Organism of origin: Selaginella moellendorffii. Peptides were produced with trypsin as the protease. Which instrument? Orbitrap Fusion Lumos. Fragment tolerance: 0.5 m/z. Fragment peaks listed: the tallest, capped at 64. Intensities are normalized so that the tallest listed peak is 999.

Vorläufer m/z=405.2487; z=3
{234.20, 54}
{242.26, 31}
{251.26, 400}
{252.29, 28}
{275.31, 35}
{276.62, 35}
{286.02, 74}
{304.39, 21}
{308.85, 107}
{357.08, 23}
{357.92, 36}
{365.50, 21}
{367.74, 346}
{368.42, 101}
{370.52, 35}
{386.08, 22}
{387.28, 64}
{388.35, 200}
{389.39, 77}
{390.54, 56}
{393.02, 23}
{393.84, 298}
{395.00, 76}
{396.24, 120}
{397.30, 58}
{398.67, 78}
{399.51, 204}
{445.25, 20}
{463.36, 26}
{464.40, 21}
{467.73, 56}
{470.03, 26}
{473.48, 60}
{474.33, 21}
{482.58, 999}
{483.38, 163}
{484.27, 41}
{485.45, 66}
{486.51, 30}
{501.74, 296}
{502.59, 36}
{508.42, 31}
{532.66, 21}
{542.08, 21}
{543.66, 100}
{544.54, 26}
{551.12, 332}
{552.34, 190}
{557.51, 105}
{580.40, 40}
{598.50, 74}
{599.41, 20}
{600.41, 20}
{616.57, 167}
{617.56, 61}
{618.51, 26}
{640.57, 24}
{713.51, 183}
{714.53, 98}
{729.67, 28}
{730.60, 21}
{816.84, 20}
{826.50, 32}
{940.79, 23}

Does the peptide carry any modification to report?
No modification to report.

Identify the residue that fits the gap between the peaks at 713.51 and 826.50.
Peak-to-peak difference 112.99; matches leucine or isoleucine (L/I), residue mass 113.08.

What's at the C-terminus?
That is lysine (K).

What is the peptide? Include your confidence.
LHFSIDLLKK [confident, 99%]

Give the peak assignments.
251.26 b2+
275.31 y2+
308.85 y5++
365.50 y6++
367.74 y9+++
388.35 y3+
399.51 prec-H2O+++
482.58 y8++
485.45 b4+
551.12 y9++
598.50 b5+
599.41 b5+ iso1
616.57 y5+
617.56 y5+ iso1
713.51 b6+
714.53 b6+ iso1
729.67 y6+
826.50 b7+

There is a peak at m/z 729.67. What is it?
Identity of m/z 729.67: y6+ - the last 6 residues (IDLLKK), charge 1+.